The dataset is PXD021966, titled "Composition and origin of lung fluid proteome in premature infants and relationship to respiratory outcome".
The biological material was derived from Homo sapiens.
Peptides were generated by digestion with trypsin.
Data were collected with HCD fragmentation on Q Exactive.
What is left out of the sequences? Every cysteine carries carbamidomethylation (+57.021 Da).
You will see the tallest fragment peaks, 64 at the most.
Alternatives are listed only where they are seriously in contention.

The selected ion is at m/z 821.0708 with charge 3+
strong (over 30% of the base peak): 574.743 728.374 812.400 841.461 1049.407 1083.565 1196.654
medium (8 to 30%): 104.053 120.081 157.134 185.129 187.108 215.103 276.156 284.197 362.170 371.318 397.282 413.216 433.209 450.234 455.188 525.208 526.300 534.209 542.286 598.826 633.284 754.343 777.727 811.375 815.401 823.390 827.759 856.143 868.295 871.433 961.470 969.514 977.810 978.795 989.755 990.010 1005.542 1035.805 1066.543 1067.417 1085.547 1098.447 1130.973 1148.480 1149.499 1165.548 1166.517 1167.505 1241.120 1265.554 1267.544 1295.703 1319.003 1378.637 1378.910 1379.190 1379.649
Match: unknown
Precursor neutral mass: 2460.191 Da